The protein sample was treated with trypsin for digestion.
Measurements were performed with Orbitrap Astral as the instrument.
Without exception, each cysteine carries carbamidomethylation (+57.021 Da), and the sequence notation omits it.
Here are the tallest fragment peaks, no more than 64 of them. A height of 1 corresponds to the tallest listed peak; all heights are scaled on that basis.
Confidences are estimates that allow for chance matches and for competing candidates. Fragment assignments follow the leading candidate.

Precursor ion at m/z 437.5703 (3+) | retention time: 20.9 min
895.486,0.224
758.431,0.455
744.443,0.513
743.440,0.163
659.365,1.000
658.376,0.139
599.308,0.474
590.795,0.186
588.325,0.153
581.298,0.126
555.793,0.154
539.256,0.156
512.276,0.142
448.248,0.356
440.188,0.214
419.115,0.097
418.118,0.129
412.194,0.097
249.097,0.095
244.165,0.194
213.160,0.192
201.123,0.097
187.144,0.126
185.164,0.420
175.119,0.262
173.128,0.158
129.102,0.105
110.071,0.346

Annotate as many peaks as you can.
y5 659.365, y10 2+ 599.308, y6 758.431, y7 2+ 448.248, imm(H) 110.071, y1 175.119, y7 895.486, internal-SSQH 440.188, y10-NH3 2+ 590.795, a2 173.128, y9 2+ 555.793, y4 588.325, y8 2+ 512.276, b2 201.123

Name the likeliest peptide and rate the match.
ISSQHVANWLR
Match confidence: almost certain, 99%

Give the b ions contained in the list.
b2.

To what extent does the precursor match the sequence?
Against the calculated m/z of 437.5703, the error is 0.0 ppm.